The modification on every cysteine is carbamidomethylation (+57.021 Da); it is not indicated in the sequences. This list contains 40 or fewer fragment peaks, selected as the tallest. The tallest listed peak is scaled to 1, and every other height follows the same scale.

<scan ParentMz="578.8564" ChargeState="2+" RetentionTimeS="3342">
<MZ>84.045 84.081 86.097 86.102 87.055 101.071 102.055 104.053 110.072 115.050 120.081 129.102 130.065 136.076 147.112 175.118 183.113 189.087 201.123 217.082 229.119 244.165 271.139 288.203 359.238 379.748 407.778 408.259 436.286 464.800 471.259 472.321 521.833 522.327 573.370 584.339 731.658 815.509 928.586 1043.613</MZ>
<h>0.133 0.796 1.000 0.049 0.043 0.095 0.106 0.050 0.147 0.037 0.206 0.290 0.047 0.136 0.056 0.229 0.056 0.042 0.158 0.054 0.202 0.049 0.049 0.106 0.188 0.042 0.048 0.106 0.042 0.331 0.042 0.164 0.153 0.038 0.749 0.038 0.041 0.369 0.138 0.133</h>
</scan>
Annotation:
175.12	y1 +R
288.20	y2 +L
359.24	y3 +A
472.32	y4 +I
573.37	y5 +T
815.51	y6 +K(+114.04)
408.26	y6(2+)
928.59	y7 +L
464.80	y7(2+)
1043.61	y8 +D
229.12	b2 +LD
584.34	b4 +LK(+114.04)
201.12	a2
86.10	imm. L/I
Matches:
1. LDLK(+114.04)TIALR | 99%
Elemental formula: C51H93N15O15
Precursor error: +0.6 ppm
Explained intensity: 58%
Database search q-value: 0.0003
Protein match: TATA-box-binding protein (Tbp, P29037)
Organism: Mus musculus
Measured neutral mass: 1155.698 Da
Residues whose order the peaks leave open: none

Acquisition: The sample was taken from Mus musculus. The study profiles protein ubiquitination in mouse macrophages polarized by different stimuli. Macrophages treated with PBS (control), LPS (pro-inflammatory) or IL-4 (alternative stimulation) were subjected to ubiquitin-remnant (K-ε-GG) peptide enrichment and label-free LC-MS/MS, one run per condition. Sample conditions: material: macrophages; treatment: interleukin-4; extract: K-ε-GG ubiquitin remnant peptide enrichment. Digest: trypsin. The measurements used Q Exactive as the mass spectrometer and HCD for fragmentation.